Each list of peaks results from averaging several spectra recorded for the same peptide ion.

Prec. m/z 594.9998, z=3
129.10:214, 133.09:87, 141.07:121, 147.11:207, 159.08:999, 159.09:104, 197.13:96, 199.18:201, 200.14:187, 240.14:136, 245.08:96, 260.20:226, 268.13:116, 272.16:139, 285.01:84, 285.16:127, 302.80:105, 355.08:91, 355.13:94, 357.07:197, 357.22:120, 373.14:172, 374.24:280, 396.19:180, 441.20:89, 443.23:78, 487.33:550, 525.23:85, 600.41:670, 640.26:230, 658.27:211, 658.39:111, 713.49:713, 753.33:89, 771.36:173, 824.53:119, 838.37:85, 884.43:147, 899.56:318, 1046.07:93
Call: EGVQEDILE(cam)ILLNLK (0.99)
Modifications: carbamidomethylation on E9
Formula: C79H135N19O27
Calculated mass: 1781.9775 Da
Bond coverage: 9 of 14
Protein match: DNA-directed RNA polymerase subunit alpha (rpoA, P0A7Z4)
Species: Escherichia coli
Peak labels: y1 147.11; y2 260.20; y3 374.24; y4 487.33; y5 600.41; y6 713.49; y7 899.56; b6 658.27; b7 771.36; y1-H2O 129.10; y3-NH3 357.22; b3-H2O 268.13; b4-H2O 396.19; b5-H2O 525.23; b6-H2O 640.26; a2 159.08; int(ED) 245.08; int(GVQ) 285.16; int(QED-H2O) 355.13; int(QED) 373.14

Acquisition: The sample comes from Escherichia coli. Peptide fragmentation: HCD.